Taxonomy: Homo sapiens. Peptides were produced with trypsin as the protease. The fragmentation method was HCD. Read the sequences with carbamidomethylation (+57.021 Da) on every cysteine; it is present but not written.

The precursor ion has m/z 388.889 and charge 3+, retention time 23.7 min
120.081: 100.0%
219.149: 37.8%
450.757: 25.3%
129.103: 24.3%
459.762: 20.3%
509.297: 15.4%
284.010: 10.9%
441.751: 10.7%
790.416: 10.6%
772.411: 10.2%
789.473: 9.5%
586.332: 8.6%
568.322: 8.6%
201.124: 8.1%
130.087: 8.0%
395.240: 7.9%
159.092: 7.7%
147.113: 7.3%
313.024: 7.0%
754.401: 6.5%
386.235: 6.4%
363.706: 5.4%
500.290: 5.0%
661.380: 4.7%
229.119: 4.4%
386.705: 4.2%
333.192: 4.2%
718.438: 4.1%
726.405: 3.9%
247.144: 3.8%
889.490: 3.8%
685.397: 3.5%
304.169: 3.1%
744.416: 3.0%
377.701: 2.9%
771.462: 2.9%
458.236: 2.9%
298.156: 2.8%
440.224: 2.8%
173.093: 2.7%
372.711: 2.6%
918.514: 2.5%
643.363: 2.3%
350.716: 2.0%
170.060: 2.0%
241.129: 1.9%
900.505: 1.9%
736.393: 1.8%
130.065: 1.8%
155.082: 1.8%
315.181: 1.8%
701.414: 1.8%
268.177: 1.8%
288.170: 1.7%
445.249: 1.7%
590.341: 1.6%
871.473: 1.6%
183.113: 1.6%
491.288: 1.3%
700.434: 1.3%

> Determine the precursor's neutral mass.
Take the m/z, subtract 1.00728, multiply what remains by 3, and you get 1163.645 Da.

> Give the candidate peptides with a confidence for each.
FVEATRKWK (0.99)

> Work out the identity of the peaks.
y(1) (147.113), y(2) (333.192), y(5) (718.438), y(6) (789.473), y(6)++ (395.240), y(7) (918.514), y(7)++ (459.762), y(8)++ (509.297), b(2) (247.144), y(1)-H2O (129.103), y(1)-NH3 (130.087), y(2)-H2O (315.181), y(5)-NH3 (701.414), y(5)-H2O++ (350.716), y(6)-H2O (771.462), y(6)-H2O++ (386.235), y(7)-H2O (900.505), y(7)-H2O++ (450.757), y(8)-H2O++ (500.290), a(2) (219.149), int(AT-H2O) (155.082), int(AT) (173.093), int(VE-CO) (201.124), int(VE) (229.119), int(EATR) (458.236), F immonium (120.081), W immonium (159.092)

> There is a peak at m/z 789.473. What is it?
At m/z 789.473: y(6), corresponding to the last 6 residues (ATRKWK), charge 1+.

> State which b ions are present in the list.
b2.

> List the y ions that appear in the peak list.
y1, y2, y5, y6, y7 and y8.